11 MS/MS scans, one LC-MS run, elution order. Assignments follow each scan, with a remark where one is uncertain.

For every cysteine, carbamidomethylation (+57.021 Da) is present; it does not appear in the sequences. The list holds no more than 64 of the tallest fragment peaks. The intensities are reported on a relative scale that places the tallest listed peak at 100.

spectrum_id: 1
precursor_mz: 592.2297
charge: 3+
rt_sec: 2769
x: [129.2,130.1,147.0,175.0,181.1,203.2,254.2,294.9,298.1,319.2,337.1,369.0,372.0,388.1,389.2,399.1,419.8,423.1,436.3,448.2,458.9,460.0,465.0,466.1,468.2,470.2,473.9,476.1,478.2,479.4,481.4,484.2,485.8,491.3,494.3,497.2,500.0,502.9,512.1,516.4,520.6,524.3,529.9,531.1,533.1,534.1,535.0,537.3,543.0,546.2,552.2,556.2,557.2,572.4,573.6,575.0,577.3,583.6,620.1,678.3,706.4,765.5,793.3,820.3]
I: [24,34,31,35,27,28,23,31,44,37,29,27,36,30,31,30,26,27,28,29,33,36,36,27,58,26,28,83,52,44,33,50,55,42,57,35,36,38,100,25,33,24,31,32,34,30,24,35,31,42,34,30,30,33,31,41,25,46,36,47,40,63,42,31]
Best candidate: HCTIS(ph)SDTDSDSGNAK (0.55); else HCTISS(ph)DTDSDSGNAK (0.35); else HCTISSDT(ph)DSDSGNAK (0.05)
Same sequence; the site is what is uncertain.
What each peak is (top candidate): 129.2 [y1-H2O]; 147.0 [y1]; 298.1 [b2]; 389.2 [y4]; 399.1 [b3]; 476.1 [y5]; 678.3 [y7]; 793.3 [y8]

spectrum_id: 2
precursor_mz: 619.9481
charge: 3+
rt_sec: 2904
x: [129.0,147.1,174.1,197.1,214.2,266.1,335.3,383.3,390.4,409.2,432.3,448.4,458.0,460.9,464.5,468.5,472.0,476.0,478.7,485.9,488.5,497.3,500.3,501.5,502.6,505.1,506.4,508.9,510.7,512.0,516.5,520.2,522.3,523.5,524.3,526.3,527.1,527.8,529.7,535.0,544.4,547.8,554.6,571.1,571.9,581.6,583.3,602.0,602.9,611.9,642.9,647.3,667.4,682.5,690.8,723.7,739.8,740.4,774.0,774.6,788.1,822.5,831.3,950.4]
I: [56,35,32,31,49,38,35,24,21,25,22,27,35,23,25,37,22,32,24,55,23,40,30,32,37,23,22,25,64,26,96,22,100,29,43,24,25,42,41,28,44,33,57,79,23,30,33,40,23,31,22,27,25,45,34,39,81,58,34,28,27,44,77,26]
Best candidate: VNS(ph)PSDEVKDKEDTSK (0.98)
Intensity explained: 17%
Order taken from the database: V1-N2, D6-V8, D10-D13, T14-S15
What each peak is: 147.1 [y1]; 214.2 [b2]; 335.3 [y3]; 432.3 [y4-H2O or y11(3+)]; 476.0 [y8(2+)]; 508.9 [b13(3+)]; 647.3 [y11(2+)]; 690.8 [y12(2+)]; 739.8 [y13(2+)]; 822.5 [y7]; 950.4 [y8]

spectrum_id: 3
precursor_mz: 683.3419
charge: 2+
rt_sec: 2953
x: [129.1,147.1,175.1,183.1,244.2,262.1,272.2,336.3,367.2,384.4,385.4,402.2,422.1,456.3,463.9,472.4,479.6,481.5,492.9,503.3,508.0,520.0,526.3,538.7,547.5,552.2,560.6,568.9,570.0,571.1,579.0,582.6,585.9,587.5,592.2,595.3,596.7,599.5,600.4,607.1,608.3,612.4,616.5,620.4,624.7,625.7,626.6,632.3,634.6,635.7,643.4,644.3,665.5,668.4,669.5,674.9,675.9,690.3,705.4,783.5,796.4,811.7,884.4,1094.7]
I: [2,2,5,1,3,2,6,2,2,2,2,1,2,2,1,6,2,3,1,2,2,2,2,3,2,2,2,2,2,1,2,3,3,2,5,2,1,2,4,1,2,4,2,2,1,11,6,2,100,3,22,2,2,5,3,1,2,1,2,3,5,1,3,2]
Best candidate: LNRTNS(ph)QPLSR (0.90)
Intensity explained: 50%
Order taken from the database: L1-N2, R3-N5, P8-L9
What each peak is: 175.1 [y1]; 244.2 [y2-H2O]; 262.1 [y2]; 472.4 [y4]; 570.0 [y9(2+)]; 599.5 [b5]; 600.4 [y5]; 634.6 [parent-H3PO4(2+)]; 668.4 [b6-H3PO4]; 783.5 [y7-H3PO4]; 796.4 [b7-H3PO4]; 884.4 [y8-H3PO4]

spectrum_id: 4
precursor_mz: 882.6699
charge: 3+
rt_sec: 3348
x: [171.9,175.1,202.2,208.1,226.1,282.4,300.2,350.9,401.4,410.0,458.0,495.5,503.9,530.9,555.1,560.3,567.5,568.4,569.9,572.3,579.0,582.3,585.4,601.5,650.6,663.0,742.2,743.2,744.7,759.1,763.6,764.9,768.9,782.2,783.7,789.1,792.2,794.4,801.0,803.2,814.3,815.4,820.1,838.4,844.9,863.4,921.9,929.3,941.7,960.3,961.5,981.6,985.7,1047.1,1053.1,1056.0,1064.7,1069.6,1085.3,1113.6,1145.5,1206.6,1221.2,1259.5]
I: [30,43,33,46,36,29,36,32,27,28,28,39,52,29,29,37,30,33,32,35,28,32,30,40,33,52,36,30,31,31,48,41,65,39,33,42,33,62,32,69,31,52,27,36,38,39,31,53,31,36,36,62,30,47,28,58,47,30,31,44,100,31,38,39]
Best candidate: SSS(ph)PTLST(ph)SQNHNSEDNDDASHR (0.20); else SSS(ph)PTLS(ph)TSQNHNSEDNDDASHR (0.15); else SSS(ph)PTLSTS(ph)QNHNSEDNDDASHR (0.05); else SS(ph)SPTLST(ph)SQNHNSEDNDDASHR (0.05); else something unlisted (0.55)
Same sequence; the site is what is uncertain.
What each peak is (top candidate): 175.1 [y1]; 555.1 [b6-H3PO4]; 585.4 [y5]; 814.3 [y7]; 820.1 [y14(2+)]; 863.4 [y15(2+)]; 929.3 [y8]; 1145.5 [y10]; 1259.5 [y11]

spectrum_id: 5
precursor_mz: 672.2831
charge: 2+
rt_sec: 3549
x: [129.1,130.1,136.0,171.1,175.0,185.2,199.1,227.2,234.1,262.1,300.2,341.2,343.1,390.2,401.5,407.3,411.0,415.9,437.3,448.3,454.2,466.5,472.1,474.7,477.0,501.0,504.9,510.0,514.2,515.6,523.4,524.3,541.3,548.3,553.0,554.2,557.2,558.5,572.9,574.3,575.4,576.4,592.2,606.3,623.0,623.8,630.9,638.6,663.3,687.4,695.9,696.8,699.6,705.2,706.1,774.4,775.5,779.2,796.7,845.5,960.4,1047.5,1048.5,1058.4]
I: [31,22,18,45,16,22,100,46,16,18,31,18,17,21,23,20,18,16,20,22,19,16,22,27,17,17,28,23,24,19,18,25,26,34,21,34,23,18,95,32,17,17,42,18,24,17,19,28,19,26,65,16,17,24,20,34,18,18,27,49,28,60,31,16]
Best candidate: TPSDAS(ph)ISDQSR (0.95)
Intensity explained: 41%
Order taken from the database: T1-P2, D4-A5
What each peak is: 171.1 [a2]; 175.0 [y1]; 199.1 [b2]; 262.1 [y2]; 390.2 [y3]; 454.2 [b5-H2O]; 472.1 [b5]; 504.9 [y4]; 541.3 [b6-H3PO4]; 572.9 [y11-H3PO4(2+) or y10(2+)]; 592.2 [y5]; 663.3 [parent-H2O(2+)]; 705.2 [y6]; 774.4 [y7-H3PO4]; 775.5 [y7-H3PO4+i]; 845.5 [y8-H3PO4]; 960.4 [y9-H3PO4]; 1047.5 [y10-H3PO4]; 1048.5 [y10-H3PO4+i]; 1058.4 [y9]

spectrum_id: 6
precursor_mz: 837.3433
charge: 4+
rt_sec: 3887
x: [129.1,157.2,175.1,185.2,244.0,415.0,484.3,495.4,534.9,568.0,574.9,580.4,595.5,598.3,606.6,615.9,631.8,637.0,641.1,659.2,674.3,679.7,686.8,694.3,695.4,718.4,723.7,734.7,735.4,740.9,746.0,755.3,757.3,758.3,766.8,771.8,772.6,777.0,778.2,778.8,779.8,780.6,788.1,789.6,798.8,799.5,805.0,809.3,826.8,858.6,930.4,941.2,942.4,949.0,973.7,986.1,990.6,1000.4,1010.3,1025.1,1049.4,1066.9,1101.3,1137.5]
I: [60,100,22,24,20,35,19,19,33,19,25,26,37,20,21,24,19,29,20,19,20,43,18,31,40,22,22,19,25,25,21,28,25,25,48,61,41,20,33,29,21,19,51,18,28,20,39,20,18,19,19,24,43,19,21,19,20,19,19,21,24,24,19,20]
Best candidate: ALENNTNMHDQVSQACSDS(ph)DRDQDSTAEK (0.45); else ALENNTNMHDQVSQACS(ph)DSDRDQDSTAEK (0.20); else ALENNTNMHDQVSQACSDSDRDQDST(ph)AEK (0.10); else ALENNTNMHDQVSQACSDSDRDQDS(ph)TAEK (0.10)
Same sequence; the site is what is uncertain.
What each peak is (top candidate): 129.1 [y1-H2O]; 157.2 [a2]; 185.2 [b2]; 534.9 [y5]; 631.8 [y16(3+)]; 718.4 [y13-H3PO4(2+)]; 723.7 [y12(2+)]; 757.3 [b7]; 778.2 [y7]; 990.6 [y17(2+)]; 1049.4 [y9]

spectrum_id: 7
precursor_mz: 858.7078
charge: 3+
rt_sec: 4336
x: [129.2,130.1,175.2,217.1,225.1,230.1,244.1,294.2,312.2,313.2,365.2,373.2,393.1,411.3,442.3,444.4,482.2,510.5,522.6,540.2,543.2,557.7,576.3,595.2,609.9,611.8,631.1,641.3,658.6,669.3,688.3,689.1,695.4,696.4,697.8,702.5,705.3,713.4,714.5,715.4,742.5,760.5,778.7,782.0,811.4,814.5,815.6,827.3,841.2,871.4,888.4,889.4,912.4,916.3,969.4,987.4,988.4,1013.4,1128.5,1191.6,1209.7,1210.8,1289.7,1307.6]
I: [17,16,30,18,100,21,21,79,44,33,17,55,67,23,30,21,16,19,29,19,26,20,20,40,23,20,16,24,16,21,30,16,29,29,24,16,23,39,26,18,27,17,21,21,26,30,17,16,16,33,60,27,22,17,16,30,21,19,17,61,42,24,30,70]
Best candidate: KNESNDAEVSENEDTTGLTS(ph)PTR (0.98)
Intensity explained: 42%
Order taken from the database: K1-S4, N5-D6, A7-E8, S10-E13, G17-L18, P21-T22
What each peak is: 175.2 [y1]; 225.1 [b2-H2O]; 230.1 [b4(2+)]; 373.2 [y3]; 442.3 [y4-H3PO4]; 540.2 [y4]; 543.2 [y5-H3PO4]; 641.3 [y5]; 688.3 [b6]; 689.1 [b6+i]; 713.4 [y7-H3PO4]; 811.4 [y7]; 814.5 [y8-H3PO4]; 815.6 [y8-H3PO4+i]; 871.4 [b8-NH3]; 888.4 [b8]; 889.4 [b8+i]; 912.4 [y8]; 969.4 [b9-H2O]; 987.4 [b9]; 988.4 [b9+i]; 1013.4 [y9]; 1128.5 [y10]; 1191.6 [b22-H2O(2+)]

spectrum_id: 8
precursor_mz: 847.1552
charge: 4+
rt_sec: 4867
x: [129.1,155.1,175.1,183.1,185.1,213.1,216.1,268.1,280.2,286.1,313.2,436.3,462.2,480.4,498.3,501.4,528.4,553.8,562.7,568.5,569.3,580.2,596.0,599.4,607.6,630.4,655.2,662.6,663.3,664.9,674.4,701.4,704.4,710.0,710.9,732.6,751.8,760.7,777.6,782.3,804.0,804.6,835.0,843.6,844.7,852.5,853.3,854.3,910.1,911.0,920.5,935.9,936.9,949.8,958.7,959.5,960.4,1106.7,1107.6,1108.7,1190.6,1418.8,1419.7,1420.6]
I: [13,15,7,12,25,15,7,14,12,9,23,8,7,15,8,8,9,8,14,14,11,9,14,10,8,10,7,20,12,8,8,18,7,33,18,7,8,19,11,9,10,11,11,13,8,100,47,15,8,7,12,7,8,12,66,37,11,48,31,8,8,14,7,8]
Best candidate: S(ph)LPSSSTTNTNSNVPDPSTPSKPNLEVNHQR (0.35); else SLPSSS(ph)TTNTNSNVPDPSTPSKPNLEVNHQR (0.15); else SLPS(ph)SSTTNTNSNVPDPSTPSKPNLEVNHQR (0.15); else SLPSS(ph)STTNTNSNVPDPSTPSKPNLEVNHQR (0.10); else something unlisted (0.25)
Same sequence; the site is what is uncertain.
What each peak is (top candidate): 175.1 [y1]; 183.1 [b2-H3PO4]; 280.2 [b3-H3PO4]; 286.1 [y2-NH3]; 553.8 [y9(2+)]; 710.0 [y12(2+)]; 760.7 [y13(2+)]; 777.6 [y21(3+)]; 782.3 [y6]; 804.0 [y14(2+)]; 852.5 [y15(2+)]; 910.1 [y16(2+)]; 935.9 [b19-H3PO4(2+)]; 958.7 [y17(2+)]; 1106.7 [y9]; 1107.6 [y9+i]; 1418.8 [y12]; 1419.7 [y12+i]

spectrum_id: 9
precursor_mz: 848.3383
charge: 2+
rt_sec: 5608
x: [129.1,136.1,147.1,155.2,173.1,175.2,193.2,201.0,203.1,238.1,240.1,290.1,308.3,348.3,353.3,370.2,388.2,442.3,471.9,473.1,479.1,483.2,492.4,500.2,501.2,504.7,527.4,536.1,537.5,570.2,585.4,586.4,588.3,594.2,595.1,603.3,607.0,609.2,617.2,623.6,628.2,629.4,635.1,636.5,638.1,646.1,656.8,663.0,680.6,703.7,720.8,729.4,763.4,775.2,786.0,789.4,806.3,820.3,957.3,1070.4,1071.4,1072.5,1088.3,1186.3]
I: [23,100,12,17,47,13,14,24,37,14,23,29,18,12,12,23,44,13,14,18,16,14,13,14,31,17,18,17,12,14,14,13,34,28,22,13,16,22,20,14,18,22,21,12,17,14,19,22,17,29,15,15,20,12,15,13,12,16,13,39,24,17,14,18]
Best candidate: YSHLSS(ph)SDDNYGSLA (0.60); else YSHLSSS(ph)DDNYGSLA (0.25); else YSHLS(ph)SSDDNYGSLA (0.10)
Same sequence; the site is what is uncertain.
What each peak is (top candidate): 203.1 [y2]; 290.1 [y3]; 370.2 [b3-H2O]; 388.2 [b3]; 483.2 [b4-H2O]; 501.2 [b4]; 570.2 [b5-H2O]; 588.3 [b5]; 957.3 [b8]; 1186.3 [b10]

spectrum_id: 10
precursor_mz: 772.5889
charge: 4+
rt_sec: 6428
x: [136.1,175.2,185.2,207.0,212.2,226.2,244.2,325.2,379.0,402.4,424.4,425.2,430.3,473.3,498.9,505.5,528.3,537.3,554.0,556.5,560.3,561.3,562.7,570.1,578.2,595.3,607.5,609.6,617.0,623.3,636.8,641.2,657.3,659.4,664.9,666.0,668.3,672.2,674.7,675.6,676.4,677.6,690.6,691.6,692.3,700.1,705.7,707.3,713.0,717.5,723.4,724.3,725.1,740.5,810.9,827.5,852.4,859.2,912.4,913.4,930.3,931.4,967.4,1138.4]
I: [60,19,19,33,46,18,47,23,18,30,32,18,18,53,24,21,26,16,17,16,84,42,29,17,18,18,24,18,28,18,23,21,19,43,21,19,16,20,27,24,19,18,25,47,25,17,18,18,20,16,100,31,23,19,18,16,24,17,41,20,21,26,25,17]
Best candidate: EENNKDEAPNLVIENES(ph)DDEYSALNR (0.90)
Intensity explained: 35%
Order taken from the database: E1-N4, K5-E7, P9-D18, L24-N25
What each peak is: 136.1 [Imm-Y]; 175.2 [y1]; 244.2 [b4(2+)]; 402.4 [y3]; 430.3 [b7(2+)]; 473.3 [y4]; 560.3 [y5]; 561.3 [y5+i]; 723.4 [y6]; 724.3 [y6+i]; 852.4 [y7]; 912.4 [b8-H2O]; 930.3 [b8]; 967.4 [y8]

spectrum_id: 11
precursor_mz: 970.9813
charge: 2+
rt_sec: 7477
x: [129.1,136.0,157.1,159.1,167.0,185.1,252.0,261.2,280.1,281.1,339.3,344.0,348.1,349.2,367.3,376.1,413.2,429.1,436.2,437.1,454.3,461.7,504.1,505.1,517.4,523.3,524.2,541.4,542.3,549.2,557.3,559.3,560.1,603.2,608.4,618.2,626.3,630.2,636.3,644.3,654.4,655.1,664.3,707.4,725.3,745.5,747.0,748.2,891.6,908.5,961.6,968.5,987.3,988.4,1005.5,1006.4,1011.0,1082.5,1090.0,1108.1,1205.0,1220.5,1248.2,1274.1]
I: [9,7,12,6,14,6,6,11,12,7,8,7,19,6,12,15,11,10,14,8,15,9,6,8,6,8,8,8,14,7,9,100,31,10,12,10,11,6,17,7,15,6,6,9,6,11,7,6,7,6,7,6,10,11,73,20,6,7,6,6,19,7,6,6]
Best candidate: AIPSLSS(ph)SIPYSVPNSNK (0.30); else AIPSLS(ph)SSIPYSVPNSNK (0.25); else AIPS(ph)LSSSIPYSVPNSNK (0.25); else AIPSLSSS(ph)IPYSVPNSNK (0.15)
Same sequence; the site is what is uncertain.
What each peak is (top candidate): 129.1 [y1-H2O]; 136.0 [Imm-Y]; 157.1 [a2]; 167.0 [b2-H2O]; 185.1 [b2]; 261.2 [y2]; 348.1 [y3]; 454.3 [a5]; 541.4 [a6]; 542.3 [y5-NH3]; 559.3 [y5]; 560.1 [y5+i]; 725.3 [b8-H3PO4]; 745.5 [y7]; 908.5 [y8]; 1005.5 [y9]; 1006.4 [y9+i]

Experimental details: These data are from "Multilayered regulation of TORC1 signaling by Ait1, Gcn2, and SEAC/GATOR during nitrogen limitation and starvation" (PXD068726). The material is from Saccharomyces cerevisiae. The protein sample was treated with trypsin for digestion. Recorded on Orbitrap Fusion Lumos. Low-resolution MS/MS; allow 0.5 m/z on fragment masses.